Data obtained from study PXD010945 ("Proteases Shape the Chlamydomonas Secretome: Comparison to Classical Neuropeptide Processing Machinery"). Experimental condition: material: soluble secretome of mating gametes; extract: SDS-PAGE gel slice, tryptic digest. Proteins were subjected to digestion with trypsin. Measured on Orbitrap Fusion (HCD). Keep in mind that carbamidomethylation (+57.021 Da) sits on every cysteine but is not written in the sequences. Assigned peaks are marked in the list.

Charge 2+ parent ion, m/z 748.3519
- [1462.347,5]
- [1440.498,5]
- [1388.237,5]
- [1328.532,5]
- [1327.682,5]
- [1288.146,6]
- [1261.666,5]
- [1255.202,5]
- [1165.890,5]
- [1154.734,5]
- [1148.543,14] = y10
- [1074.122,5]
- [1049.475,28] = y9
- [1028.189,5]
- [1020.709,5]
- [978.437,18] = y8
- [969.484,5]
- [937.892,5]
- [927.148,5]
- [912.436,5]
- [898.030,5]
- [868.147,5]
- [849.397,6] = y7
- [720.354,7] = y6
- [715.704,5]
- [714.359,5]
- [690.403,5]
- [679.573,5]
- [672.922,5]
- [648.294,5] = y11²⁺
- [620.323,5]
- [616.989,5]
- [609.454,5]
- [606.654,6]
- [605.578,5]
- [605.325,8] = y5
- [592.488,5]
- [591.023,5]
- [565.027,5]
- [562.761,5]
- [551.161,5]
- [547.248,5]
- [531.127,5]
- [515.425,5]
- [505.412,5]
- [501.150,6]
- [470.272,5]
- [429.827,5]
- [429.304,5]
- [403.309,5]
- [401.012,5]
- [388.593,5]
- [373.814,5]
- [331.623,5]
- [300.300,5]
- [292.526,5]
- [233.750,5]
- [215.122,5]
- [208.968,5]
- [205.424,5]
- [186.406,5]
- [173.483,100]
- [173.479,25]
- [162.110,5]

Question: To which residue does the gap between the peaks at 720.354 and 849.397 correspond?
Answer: Gap of 129.043 observed, consistent with residue mass 129.043 for glutamate (E).

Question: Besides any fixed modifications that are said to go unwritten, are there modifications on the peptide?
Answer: Yes, specifically oxidation on M3.

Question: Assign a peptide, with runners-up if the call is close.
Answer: LSM[+15.9949]VAEEDSTELR (confidence 0.99)

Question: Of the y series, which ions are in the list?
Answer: y5, y6, y7, y8, y9, y10 and y11.

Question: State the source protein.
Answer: 3'(2'),5'-bisphosphate nucleotidase (CHLRE_01g030250v5, A8HQG9), residues 60 to 72.

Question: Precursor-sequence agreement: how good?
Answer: Error +1.4 ppm vs. calculated m/z 748.3509.